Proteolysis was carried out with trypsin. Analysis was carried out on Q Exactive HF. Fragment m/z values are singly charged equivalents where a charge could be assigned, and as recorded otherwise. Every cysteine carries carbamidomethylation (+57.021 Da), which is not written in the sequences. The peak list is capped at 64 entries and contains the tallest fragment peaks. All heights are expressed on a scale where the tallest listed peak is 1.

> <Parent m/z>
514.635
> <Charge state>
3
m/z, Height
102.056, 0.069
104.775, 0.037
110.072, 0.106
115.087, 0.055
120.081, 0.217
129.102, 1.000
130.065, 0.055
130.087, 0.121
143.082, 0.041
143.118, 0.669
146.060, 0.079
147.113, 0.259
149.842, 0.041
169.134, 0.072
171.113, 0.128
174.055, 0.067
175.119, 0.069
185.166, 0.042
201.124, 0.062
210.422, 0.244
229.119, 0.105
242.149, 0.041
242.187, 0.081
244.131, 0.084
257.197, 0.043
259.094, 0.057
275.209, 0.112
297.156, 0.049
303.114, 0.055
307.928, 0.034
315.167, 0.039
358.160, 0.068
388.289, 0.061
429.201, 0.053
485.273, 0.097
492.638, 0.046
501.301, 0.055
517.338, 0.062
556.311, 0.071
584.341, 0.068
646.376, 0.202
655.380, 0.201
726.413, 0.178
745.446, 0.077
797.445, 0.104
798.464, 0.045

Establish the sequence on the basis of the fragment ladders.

From precursor m/z 514.635 and charge 3+, the neutral mass comes to 1540.883 Da.

y series, read from the C-terminus, beginning at water plus a proton (19.018):
y1 147.113: +128.095 = K
y2 275.209: +128.096 = K
y3 388.289: +113.080 = L/I
y4 517.338: +129.049 = E
y5 646.376: +129.038 = E
y6 745.446: +99.070 = V
Last y ion to MH+: 796.44 = a gap of unknown composition

With a proton (1.007) as the starting point, the b ladder from the N-terminus reads:
b2 171.113: +170.106 = possibly A + V, or G + L/I
b? 485.273: +314.160 = possibly K + W
b? 584.341: +99.068 = V
b? 655.380: +71.039 = A
b? 726.413: +71.033 = A
b? 797.445: +71.032 = A

These singly charged ions give only part of the sequence: <170.106><314.160>VAAAVEELKK. I and L are not distinguished.

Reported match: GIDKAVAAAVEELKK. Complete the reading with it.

Gap 170.106 -> GI (170.106)
Gap 314.160 -> DKA (314.159)
Total: 1540.882 Da calculated, 1540.883 Da from the precursor.

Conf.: 99%
Annotated peaks: 129.102 y1-H2O; 143.118 a2; 147.113 y1; 646.376 y5; 655.380 b7; 726.413 b8; 171.113 b2; 130.087 y1-NH3; 275.209 y2; 229.119 internal-ID; 797.445 b9; 485.273 b5; 244.131 internal-DK; 242.187 internal-LK; 745.446 y6; 102.056 imm E; 584.341 b6; 358.160 internal-VEE; 517.338 y4; 201.124 internal-ID-CO; 388.289 y3; 259.094 internal-EE; 115.087 internal-AA-CO; 429.201 internal-AVEE; 798.464 y7-H2O; 257.197 y2-H2O; 242.149 internal-AVA; 143.082 internal-AA; 315.167 internal-DKA